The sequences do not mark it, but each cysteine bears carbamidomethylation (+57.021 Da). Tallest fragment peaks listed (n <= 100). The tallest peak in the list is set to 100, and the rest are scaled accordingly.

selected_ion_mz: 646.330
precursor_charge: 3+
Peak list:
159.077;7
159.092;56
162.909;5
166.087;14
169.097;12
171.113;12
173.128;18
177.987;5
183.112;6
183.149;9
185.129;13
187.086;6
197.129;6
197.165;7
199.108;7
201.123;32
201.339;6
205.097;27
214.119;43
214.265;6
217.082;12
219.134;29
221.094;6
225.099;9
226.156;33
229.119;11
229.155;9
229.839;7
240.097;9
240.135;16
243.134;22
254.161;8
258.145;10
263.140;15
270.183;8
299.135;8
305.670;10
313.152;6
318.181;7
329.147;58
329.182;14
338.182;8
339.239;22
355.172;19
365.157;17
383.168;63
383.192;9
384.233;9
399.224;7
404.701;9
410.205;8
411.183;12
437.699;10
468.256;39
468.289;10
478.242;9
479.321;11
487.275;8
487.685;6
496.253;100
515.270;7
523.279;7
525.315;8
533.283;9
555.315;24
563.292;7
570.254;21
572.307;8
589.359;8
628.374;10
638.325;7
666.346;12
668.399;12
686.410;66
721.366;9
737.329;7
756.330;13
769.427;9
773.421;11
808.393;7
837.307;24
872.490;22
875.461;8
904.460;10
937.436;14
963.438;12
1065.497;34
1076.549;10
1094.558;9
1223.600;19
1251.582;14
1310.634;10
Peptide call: SASHIPQSEQWPKIESL [99%]
Modifications: none
Backbone bonds with an ion: 10 of 16
Residues whose order the peaks leave open: S1-A2, S3-H4, P6-Q7, K13-E15, S16-L17
Fragment annotation: 219.13 y(2)+ | 589.36 y(5)+ | 686.41 y(6)+ | 872.49 y(7)+ | 159.08 b(2)+ | 383.17 b(4)+ | 496.25 b(5)+ | 721.37 b(7)+ | 808.39 b(8)+ | 404.70 b(8)++ | 937.44 b(9)+ | 1065.50 b(10)+ | 1251.58 b(11)+ | 201.12 y(2)-H2O+ | 668.40 y(6)-H2O+ | 365.16 b(4)-H2O+ | 478.24 b(5)-H2O+ | 355.17 a(4)+ | 468.26 a(5)+ | 313.15 int. PQS | 338.18 int. SHI | 339.24 int. PKI | 555.32 int. PKIES | 570.25 int. PQSEQ | 756.33 int. PQSEQW | 159.09 imm. W

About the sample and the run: Species sampled: Caenorhabditis elegans. The sample: strain: syp-4::ha(ie29); gfp::cosa-1(meIs8); genotype: HA-tagged SYP-4, GFP-tagged COSA-1; material: meiotic nuclei from germline; time: young adult (48 hours after L1); medium: peptone-enriched nematode growth medium with E. coli OP50; treatment: bait: anti-HA antibody (SYP-4::HA); extract: anti-HA immunoprecipitation, in-gel digestion. The proteins were cleaved with chymotrypsin.